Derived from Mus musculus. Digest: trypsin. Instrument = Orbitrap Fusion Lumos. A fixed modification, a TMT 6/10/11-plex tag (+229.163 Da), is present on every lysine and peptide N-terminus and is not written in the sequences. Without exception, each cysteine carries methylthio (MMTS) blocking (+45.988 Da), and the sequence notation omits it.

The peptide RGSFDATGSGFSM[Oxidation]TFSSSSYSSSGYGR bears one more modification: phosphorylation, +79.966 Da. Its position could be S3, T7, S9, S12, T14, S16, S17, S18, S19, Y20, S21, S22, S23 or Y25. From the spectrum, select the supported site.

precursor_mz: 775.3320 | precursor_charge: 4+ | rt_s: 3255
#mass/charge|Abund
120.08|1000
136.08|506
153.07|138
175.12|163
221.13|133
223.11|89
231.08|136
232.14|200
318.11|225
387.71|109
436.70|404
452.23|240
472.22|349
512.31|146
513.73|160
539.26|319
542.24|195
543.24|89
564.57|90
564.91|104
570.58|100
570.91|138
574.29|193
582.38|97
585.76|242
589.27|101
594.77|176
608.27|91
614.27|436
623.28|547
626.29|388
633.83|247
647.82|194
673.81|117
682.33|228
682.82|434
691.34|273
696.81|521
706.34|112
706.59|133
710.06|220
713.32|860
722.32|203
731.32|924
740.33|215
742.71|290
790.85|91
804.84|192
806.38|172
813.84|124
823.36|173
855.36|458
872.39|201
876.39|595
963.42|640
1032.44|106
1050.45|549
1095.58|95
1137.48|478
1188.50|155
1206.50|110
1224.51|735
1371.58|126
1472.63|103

When tested against b5^2 at 436.70, b6^2 at 472.22 and b5 at 872.39, the placement at S3 holds and the placement at T7 does not. The ion evidence from b5^2 at 436.70, b6^2 at 472.22 and b5 at 872.39 matches a modified S3 and not a modification on S9. S3 fits b5^2 at 436.70, b10^2 at 623.28 and b11^2 at 696.81; the alternative, S12, fails to. The site turns out to be S3: RGS[Phospho]FDATGSGFSM[Oxidation]TFSSSSYSSSGYGR.

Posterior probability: 0.99
What each peak is: imm(F) at 120.08, imm(Y) at 136.08, y1 at 175.12, y2 at 232.14, b5-H3PO4^2 at 387.71, b5^2 at 436.70, y4 at 452.23, b6^2 at 472.22, b3-H3PO4 at 512.31, b7-H2O^2 at 513.73, y5 at 539.26, b8-H2O^2 at 542.24, b10-H3PO4^2 at 574.29, b9-H2O^2 at 585.76, b9^2 at 594.77, y6-H2O at 608.27, b10-H2O^2 at 614.27, b10^2 at 623.28, y6 at 626.29, b11-H3PO4^2 at 647.82, b12-H3PO4^2 at 691.34, b11^2 at 696.81, y7 at 713.32, b12-H2O^2 at 731.32, b12^2 at 740.33, b13-H2O^2 at 804.84, b13^2 at 813.84, b5-NH3 at 855.36, b5 at 872.39, y8 at 876.39, y9 at 963.42, y10-H2O at 1032.44, y10 at 1050.45, y11 at 1137.48, y12-H2O at 1206.50, y12 at 1224.51, y13 at 1371.58, y14 at 1472.63